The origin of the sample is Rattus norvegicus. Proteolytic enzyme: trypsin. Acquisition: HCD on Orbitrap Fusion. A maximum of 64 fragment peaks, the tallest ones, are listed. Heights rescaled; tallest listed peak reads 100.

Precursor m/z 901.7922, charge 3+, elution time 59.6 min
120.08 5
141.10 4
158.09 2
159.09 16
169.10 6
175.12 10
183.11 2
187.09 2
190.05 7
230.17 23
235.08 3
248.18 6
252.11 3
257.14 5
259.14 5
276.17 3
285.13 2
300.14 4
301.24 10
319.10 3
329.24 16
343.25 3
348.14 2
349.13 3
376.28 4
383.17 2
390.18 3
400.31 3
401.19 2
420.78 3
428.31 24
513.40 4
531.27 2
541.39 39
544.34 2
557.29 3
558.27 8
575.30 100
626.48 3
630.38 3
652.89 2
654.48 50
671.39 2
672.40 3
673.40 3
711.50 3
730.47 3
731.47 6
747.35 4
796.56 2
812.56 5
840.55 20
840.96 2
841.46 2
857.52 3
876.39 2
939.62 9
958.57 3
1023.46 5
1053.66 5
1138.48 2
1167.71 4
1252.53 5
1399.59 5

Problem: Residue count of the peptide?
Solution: A total of 21 residues.

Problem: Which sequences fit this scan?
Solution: [TMT6plex]-VVLLWVNNHFNDFEGDPAMTR 99%

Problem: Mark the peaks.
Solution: [(120.08, "imm. F"), (141.10, "int(PA-CO)"), (158.09, "y1-NH3"), (159.09, "imm. W"), (169.10, "int(PA)"), (175.12, "y1"), (230.17, "tag ion"), (252.11, "int(NH)"), (257.14, "int(HF-CO)"), (259.14, "y2-NH3"), (276.17, "y2"), (285.13, "int(HF)"), (300.14, "int(PAM)"), (301.24, "a1"), (329.24, "b1"), (390.18, "y3-NH3"), (400.31, "a2"), (401.19, "int(PAMT)"), (428.31, "b2"), (513.40, "a3"), (541.39, "b3"), (557.29, "y5-H2O"), (558.27, "y5-NH3"), (575.30, "y5"), (626.48, "a4"), (652.89, "b9++"), (654.48, "b4"), (747.35, "y7"), (812.56, "a5"), (840.55, "b5"), (840.96, "b12++"), (841.46, "b12++ iso1"), (876.39, "y8"), (939.62, "b6"), (1023.46, "y9"), (1053.66, "b7"), (1138.48, "y10"), (1167.71, "b8"), (1252.53, "y11"), (1399.59, "y12")]

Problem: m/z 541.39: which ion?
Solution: For m/z 541.39, the assignment is b3: the first 3 residues (VVL), charge 1+.

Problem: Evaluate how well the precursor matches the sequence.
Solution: +2.6 ppm, based on a calculated m/z of 901.7899.

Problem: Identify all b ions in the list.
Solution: b1, b2, b3, b4, b5, b6, b7, b8, b9 and b12.

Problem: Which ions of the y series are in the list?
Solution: y1, y2, y5, y7, y8, y9, y10, y11 and y12.